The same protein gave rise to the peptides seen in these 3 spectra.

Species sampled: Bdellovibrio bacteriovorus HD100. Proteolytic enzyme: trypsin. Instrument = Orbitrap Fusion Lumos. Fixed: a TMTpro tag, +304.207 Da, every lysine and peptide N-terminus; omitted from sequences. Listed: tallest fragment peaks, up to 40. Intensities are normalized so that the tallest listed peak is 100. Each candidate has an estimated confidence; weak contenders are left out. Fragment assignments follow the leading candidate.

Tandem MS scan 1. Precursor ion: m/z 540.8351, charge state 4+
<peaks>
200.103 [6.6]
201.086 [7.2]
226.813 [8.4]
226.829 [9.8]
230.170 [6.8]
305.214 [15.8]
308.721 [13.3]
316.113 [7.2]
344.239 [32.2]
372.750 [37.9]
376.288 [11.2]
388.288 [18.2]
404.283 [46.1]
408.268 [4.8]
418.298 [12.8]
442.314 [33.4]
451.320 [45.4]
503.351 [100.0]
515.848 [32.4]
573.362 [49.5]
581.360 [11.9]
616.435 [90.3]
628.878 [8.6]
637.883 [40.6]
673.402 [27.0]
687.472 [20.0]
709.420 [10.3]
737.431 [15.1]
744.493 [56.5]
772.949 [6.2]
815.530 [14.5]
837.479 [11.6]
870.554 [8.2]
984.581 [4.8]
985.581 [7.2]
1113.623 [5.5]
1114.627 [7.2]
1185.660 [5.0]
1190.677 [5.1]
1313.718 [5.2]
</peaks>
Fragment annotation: y1 at 451.320 | y2²⁺ at 442.314 | y3²⁺ at 515.848 | y4²⁺ at 573.362 | y5²⁺ at 637.883 | y6²⁺ at 673.402 | y8²⁺ at 737.431 | y9²⁺ at 772.949 | b1 at 404.283 | b2 at 503.351 | b3 at 616.435 | b4 at 687.472 | b5 at 744.493 | b6 at 815.530 | y5-H2O²⁺ at 628.878 | a1 at 376.288 | internal AGA at 200.103 | internal AE at 201.086 | internal AED at 316.113 | tag ion at 305.214
Best hit: VVLAGAAEDFKK (prob. 0.99)

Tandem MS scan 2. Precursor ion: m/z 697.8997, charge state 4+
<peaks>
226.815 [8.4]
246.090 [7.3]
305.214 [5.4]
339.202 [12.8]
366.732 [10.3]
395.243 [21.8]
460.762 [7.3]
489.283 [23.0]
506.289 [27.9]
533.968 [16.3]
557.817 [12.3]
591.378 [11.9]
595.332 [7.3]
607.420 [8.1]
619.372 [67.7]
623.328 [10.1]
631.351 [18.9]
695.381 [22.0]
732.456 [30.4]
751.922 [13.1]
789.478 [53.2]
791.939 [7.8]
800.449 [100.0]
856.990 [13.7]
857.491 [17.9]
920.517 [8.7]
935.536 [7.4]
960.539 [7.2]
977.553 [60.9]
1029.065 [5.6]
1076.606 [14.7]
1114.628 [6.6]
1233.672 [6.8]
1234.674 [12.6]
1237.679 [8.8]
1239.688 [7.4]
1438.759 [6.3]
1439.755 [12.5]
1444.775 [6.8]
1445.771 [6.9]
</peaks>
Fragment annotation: y2 at 607.420 | y6²⁺ at 489.283 | y7 at 1114.628 | y7²⁺ at 557.817 | y8²⁺ at 631.351 | y9²⁺ at 695.381 | y10²⁺ at 751.922 | y11²⁺ at 800.449 | y11³⁺ at 533.968 | y12²⁺ at 856.990 | y16²⁺ at 1029.065 | b2 at 506.289 | b3 at 619.372 | b4 at 732.456 | b5 at 789.478 | b6 at 920.517 | b8 at 1076.606 | y6-NH3 at 960.539 | y11-NH3²⁺ at 791.939 | a3 at 591.378 | internal GMG at 246.090 | internal PLQ at 339.202 | internal PLQFH at 623.328 | tag ion at 305.214 | y12²⁺+i at 857.491
Best hit: SNLIGMGVLPLQFHPGTDRK (prob. 0.99)

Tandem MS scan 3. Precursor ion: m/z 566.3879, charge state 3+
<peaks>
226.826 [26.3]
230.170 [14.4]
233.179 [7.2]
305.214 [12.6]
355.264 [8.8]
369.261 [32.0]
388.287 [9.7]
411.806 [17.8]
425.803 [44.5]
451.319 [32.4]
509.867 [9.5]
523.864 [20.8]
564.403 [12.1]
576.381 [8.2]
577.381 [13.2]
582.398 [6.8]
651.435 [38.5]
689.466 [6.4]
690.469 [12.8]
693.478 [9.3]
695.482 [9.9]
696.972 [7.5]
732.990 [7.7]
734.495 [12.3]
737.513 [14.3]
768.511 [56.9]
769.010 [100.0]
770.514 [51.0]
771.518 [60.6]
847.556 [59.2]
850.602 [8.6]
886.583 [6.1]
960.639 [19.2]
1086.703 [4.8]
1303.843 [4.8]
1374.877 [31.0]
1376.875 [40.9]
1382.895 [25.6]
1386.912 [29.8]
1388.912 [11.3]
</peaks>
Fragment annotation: y1 at 451.319 | y2 at 564.403 | y3 at 651.435 | y5 at 847.556 | y6 at 960.639 | b1 at 737.513 | b1²⁺ at 369.261 | b2 at 850.602 | b2²⁺ at 425.803 | b4²⁺ at 523.864 | tag ion at 305.214
Best hit: KLPVSLK (prob. 0.95)

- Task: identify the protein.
  Aconitate hydratase (acnA, Q6MIH9).

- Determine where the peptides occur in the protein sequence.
  KLPVSLK (37-43), VVLAGAAEDFKK (385-396), SNLIGMGVLPLQFHPGTDRK (807-826).

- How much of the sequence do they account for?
  They cover 39 of 894 residues (4%).